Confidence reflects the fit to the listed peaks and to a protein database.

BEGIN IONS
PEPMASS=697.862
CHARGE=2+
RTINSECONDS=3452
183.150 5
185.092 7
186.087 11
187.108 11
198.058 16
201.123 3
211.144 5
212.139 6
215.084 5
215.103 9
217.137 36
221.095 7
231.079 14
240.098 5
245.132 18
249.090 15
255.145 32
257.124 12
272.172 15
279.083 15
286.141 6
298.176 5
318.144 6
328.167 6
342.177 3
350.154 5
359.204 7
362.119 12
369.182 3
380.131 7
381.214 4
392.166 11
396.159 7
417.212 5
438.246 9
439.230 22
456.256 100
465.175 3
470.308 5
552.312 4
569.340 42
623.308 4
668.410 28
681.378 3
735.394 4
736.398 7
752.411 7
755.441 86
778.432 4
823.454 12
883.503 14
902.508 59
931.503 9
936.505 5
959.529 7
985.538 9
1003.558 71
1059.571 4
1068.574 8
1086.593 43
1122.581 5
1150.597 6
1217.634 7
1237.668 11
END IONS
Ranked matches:
1. IMM[+15.9949]TFSVIPSPR (0.99)
Modifications: oxidation on M3
Calculated mass: 1393.7098 Da
Explained intensity: 78%
Cleavages seen: 9 of 11
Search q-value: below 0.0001
Measured neutral mass: 1393.709 Da
Order taken from the database: I1-M2, P11-R12
Peak labels: 183.150 IP-CO internal, 185.092 PS internal, 187.108 SV internal, 211.144 IP internal, 217.137 a(2), 221.095 M[+15.9949]T-CO internal, 231.079 M[+15.9949]T-H2O internal, 245.132 b(2), 249.090 M[+15.9949]T internal, 255.145 y(2)-NH3, 272.172 y(2), 279.083 MM[+15.9949] internal, 298.176 IPS internal, 328.167 b(3)-CH4SO, 342.177 y(3)-NH3, 359.204 y(3), 362.119 MM[+15.9949]T-H2O internal, 380.131 MM[+15.9949]T internal, 392.166 b(3), 396.159 M[+15.9949]TF internal, 438.246 y(4)-H2O, 439.230 y(4)-NH3, 456.256 y(4), 552.312 y(5)-NH3, 569.340 y(5), 668.410 y(6), 755.441 y(7), 902.508 y(8), 985.538 y(9)-H2O, 1003.558 y(9), 1086.593 y(10)-CH4SO, 1150.597 y(10), 1217.634 y(11)-CH4SO

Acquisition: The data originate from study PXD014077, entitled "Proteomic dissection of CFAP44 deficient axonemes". Organism: Leishmania mexicana MHOM/GT/2001/U1103. The enzyme used for digestion was trypsin. Mass spectrometer: Q Exactive. Fragmentation method: HCD.